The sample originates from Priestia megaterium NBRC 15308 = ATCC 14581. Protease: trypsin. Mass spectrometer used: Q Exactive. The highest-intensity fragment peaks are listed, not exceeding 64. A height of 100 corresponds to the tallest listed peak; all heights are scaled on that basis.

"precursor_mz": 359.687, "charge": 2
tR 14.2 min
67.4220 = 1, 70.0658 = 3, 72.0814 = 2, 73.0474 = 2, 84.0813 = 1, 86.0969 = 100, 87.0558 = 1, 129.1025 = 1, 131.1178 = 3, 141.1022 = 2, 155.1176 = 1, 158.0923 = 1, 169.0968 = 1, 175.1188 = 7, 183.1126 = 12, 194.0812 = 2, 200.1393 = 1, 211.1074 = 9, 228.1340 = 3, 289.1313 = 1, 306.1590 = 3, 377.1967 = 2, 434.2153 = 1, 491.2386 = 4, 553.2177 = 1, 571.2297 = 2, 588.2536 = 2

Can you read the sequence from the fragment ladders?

Precursor neutral mass is 717.359 Da (m/z 359.687, charge state 2+).

y ladder (C-terminus first), start = water + proton (19.018):
y1 175.1188: +156.1010 = R
y2 306.1590: +131.0402 = M
y3 377.1967: +71.0377 = A
y4 434.2153: +57.0186 = G
y5 491.2386: +57.0233 = G
Step from the last y ion to MH+: 227.13 = a gap that may be A + R, or L/I + N, or Q + V (this step gives no order)

Sequence with mass gaps: [227.13]GGAMR.

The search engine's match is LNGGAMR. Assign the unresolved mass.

227.13 Da is LN, whose residues add up to 227.127.
Total: 717.359 Da calculated, 717.359 Da from the precursor.

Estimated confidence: 99%
Annotated peaks:
ion	m/z
immonium L/I	86.0969
immonium N	87.0558
y1-NH3	158.0923
y1	175.1188
a2	200.1393
b2-NH3	211.1074
b2	228.1340
y2-NH3	289.1313
y2	306.1590
y3	377.1967
y4	434.2153
y5	491.2386
y6-NH3	588.2536